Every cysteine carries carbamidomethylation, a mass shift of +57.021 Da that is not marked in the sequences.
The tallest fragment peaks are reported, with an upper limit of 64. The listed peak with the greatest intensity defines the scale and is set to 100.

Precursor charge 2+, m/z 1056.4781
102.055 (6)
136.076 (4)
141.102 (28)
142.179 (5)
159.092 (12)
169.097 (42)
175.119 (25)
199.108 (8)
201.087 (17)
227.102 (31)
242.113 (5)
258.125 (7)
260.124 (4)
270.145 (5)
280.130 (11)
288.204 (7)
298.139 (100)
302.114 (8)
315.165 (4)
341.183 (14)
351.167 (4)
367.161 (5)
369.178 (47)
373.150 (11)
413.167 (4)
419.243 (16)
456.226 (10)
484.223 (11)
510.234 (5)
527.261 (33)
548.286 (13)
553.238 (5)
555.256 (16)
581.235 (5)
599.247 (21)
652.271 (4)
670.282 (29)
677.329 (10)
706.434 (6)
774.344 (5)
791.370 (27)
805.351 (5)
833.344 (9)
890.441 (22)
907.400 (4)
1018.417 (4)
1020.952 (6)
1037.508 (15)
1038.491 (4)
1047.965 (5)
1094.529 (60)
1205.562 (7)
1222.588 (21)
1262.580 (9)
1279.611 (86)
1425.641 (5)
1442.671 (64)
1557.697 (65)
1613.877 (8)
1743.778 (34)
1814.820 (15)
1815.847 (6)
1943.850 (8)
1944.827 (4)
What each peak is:
m/z 175.119: y(1) +R
m/z 288.204: y(2) +I
m/z 419.243: y(3) +M
m/z 548.286: y(4) +E
m/z 677.329: y(5) +E
m/z 791.370: y(6) +N
m/z 890.441: y(7) +V
m/z 1037.508: y(8) +F
m/z 1094.529: y(9) +G
m/z 1222.588: y(10) +Q
m/z 1279.611: y(11) +G
m/z 1442.671: y(12) +Y
m/z 1557.697: y(13) +D
m/z 1743.778: y(14) +W
m/z 1814.820: y(15) +A
m/z 1943.850: y(16) +E
m/z 1020.952: y(17) 2+ +P
m/z 169.097: b(2) +AP
m/z 298.139: b(3) +E
m/z 369.178: b(4) +A
m/z 555.256: b(5) +W
m/z 670.282: b(6) +D
m/z 833.344: b(7) +Y
m/z 1018.417: b(9) +GQ
m/z 774.344: y(6)-NH3
m/z 1205.562: y(10)-NH3
m/z 1262.580: y(11)-NH3
m/z 1425.641: y(12)-NH3
m/z 280.130: b(3)-H2O
m/z 351.167: b(4)-H2O
m/z 652.271: b(6)-H2O
m/z 141.102: a(2)
m/z 270.145: a(3)
m/z 341.183: a(4)
m/z 527.261: a(5)
m/z 805.351: a(7)
m/z 1047.965: parent-NH3 2+
m/z 199.108: internal PE-CO
m/z 201.087: internal EA
m/z 227.102: internal PE
m/z 258.125: internal AW
m/z 302.114: internal WD
m/z 373.150: internal AWD
m/z 599.247: internal PEAWD
m/z 102.055: E immonium
m/z 136.076: Y immonium
m/z 159.092: W immonium
Sequences that fit:
  APEAWDYGQGFVNEEMIR - 99%
Formula: C94H134N24O30S
Calculated monoisotopic mass: 2110.9418 Da
Intensity explained: 91%
Cleavages seen: 17 of 17
Taxon: Homo sapiens
Residues the ladder does not order: none

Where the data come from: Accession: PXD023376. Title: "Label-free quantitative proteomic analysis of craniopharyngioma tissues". The sample was prepared from Homo sapiens. The sample: material: tumor tissue; clinical group: papillary craniopharyngioma. Digestion: trypsin. Instrument: Q Exactive Plus (fragmentation by HCD).